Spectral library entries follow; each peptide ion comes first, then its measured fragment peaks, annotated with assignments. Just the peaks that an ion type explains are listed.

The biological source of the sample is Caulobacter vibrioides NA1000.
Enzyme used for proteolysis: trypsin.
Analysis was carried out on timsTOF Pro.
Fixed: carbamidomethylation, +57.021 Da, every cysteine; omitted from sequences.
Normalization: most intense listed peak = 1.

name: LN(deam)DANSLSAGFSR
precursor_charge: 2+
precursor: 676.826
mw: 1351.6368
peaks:
302.097   0.04 (int N(deam)DA)
316.153   0.06 (a3)
415.178   0.12 (b4)
466.246   0.04 (y4)
512.206   0.03 (b5-NH3)
624.308   0.31 (y6)
668.316   0.33 (precursor-NH3(2+))
737.392   0.15 (y7)
824.428   0.16 (y8)
887.403   0.04 (b9)
938.469   0.13 (y9)
1009.505   0.03 (y10)
1091.494   0.04 (b11)
1124.531   0.03 (y11)
1239.556   0.04 (y12)
1352.647   1.00 (precursor)
ID confidence: 99%

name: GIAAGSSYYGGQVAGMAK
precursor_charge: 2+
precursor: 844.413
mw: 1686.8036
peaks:
242.148   0.06 (b3)
285.191   0.06 (a4)
313.183   0.09 (b4)
406.210   0.24 (y4)
457.236   0.09 (b6)
477.245   0.17 (y5)
607.279   0.05 (y12-H2O(2+))
689.329   0.05 (b8-H2O)
704.378   0.07 (y7)
707.332   0.04 (b8)
759.360   0.07 (y16(2+))
761.397   0.20 (y8)
818.421   0.63 (y9)
835.399   0.10 (precursor-H2O(2+))
852.385   0.09 (b9-H2O)
981.481   0.35 (y10)
1144.534   0.21 (y11)
1211.568   0.07 (b13)
1231.570   0.12 (y12)
1318.598   0.08 (y13)
1446.656   0.17 (y15)
1687.811   1.00 (precursor)
ID confidence: 99%